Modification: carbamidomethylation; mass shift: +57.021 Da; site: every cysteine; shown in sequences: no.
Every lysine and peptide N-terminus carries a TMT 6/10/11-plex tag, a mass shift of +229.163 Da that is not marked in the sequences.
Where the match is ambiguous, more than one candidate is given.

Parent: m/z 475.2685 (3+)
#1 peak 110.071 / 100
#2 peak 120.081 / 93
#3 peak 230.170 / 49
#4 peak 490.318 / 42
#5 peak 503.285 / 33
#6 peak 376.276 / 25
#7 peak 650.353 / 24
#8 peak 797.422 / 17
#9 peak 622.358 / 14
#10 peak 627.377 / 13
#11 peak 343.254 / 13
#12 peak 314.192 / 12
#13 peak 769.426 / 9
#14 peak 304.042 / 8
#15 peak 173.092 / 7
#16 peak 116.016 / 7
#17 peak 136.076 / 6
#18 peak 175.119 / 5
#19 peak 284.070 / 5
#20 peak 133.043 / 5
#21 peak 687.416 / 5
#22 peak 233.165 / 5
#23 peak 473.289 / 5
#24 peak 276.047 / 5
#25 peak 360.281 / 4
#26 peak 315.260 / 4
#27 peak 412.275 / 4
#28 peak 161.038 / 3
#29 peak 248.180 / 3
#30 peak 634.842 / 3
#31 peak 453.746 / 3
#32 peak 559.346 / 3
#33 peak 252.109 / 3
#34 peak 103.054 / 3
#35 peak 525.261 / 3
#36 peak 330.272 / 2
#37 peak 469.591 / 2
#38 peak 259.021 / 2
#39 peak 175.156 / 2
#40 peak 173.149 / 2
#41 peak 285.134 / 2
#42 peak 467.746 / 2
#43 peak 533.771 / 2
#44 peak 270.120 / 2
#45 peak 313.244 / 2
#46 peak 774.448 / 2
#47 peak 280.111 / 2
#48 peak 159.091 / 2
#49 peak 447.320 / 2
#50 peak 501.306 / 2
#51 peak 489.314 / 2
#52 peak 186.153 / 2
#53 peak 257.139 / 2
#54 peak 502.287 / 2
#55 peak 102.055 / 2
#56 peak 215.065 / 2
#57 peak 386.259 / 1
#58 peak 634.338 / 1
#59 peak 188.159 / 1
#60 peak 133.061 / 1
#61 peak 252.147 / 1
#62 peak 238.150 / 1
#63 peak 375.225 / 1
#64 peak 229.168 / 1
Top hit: LCFFHNK
Estimated probability: 99%
Molecular formula: C61[13C]8H104N14[15N]2O14S | Calculated monoisotopic mass: 1422.7848 Da | Precursor mass error: -0.8 ppm | Intensity explained: 79% | Bonds covered: 6 of 6 | Source protein: Afamin (AFM, A0A8I3NCZ8) | Taxon: Canis lupus | Measured neutral mass: 1422.784 Da
Marked peaks: H immonium (110.071); F immonium (120.081); C(cam) immonium (133.043); whole tag (230.170); internal HN (252.109); internal FH-CO (257.139); internal FH (285.134); y3 2+ (314.192); a1 (315.260); b1 (343.254); y1 (376.276); b5 2+ (467.746); precursor-NH3 3+ (469.591); y2-NH3 (473.289); y2 (490.318); b2 (503.285); a3 (622.358); y3 (627.377); b3 (650.353); a4 (769.426); y4 (774.448); b4 (797.422)

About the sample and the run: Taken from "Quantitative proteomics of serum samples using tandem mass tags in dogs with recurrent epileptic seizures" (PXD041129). Species sampled: Canis lupus. Conditions of this sample: material: serum. The digesting enzyme was trypsin. Instrument | Q Exactive.